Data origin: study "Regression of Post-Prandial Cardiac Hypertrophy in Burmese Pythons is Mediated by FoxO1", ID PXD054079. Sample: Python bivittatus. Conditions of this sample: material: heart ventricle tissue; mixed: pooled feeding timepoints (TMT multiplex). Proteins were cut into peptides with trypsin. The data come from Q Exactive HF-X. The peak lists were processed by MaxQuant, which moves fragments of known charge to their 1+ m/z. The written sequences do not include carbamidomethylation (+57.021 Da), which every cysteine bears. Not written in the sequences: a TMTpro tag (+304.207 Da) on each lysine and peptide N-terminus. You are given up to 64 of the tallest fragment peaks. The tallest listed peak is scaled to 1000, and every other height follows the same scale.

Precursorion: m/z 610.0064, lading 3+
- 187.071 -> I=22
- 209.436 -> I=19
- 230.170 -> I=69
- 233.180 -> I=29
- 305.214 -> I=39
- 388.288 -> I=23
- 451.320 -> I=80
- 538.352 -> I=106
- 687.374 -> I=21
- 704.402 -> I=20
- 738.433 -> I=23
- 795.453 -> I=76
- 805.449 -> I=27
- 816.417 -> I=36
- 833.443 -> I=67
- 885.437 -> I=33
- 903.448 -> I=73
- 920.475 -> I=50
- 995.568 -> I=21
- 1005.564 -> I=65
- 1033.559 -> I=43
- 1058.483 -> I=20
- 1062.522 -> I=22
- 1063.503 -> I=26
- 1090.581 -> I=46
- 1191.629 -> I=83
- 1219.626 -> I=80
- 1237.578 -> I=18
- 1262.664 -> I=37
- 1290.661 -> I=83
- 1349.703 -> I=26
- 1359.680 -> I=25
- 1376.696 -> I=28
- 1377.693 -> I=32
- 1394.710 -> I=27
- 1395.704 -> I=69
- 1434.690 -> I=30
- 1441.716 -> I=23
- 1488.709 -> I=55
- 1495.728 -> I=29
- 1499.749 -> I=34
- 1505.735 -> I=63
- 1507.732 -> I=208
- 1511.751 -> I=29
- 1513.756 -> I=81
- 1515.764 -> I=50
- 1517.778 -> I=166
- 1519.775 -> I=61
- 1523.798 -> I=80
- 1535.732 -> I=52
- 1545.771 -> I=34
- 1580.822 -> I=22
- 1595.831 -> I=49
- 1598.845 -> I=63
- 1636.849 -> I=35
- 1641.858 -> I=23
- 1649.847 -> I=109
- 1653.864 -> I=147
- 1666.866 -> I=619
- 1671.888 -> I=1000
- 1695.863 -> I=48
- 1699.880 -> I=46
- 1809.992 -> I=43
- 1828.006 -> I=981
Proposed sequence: NREESLGEASK
Confidence: 0.99
Modified residues: only the fixed ones
Elemental formula: C64[13C]14H132N18[15N]4O27
Share of listed intensity explained: 37%
Bonds covered: 8 of 10
Species: Python bivittatus
Matched peaks:
ion	m/z
tag ion	305.214
y1	451.320
y2	538.352
b3-NH3	687.374
b3	704.402
y4	738.433
y5	795.453
a4	805.449
b4-NH3	816.417
b4	833.443
b5-NH3	903.448
b5	920.475
y7	995.568
a6	1005.564
b6	1033.559
b7	1090.581
a8	1191.629
b8	1219.626
a9	1262.664
b9	1290.661
a10	1349.703
b10-H2O	1359.680
b10	1377.693
precursor	1828.006